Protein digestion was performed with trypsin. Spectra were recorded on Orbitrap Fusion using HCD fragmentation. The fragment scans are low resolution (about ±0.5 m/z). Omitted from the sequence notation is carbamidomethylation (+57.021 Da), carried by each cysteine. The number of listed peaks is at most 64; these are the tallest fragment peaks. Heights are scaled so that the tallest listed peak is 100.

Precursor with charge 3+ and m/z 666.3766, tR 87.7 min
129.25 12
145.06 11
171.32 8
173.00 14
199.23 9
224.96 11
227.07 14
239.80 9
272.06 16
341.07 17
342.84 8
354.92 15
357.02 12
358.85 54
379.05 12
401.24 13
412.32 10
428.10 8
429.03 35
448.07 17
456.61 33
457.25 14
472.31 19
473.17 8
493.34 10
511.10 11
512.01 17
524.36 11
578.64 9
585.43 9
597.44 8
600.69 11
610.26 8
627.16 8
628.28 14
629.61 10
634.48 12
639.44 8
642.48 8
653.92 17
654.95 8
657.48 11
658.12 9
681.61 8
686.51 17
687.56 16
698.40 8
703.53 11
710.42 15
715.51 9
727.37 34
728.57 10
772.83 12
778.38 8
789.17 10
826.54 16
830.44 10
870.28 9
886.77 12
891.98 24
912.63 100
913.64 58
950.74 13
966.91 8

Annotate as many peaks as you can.
173.00 (b(2)), 272.06 (b(3)), 401.24 (y(3)), 456.61 (y(8)(2+)), 472.31 (y(4) or b(5)), 585.43 (y(5)), 610.26 (b(7)-H2O), 628.28 (b(7)), 686.51 (y(6)), 727.37 (b(8)), 826.54 (b(9)), 912.63 (y(8)), 913.64 (y(8) iso1)

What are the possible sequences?
* TAVAEGVVVMQPETLALIR - firm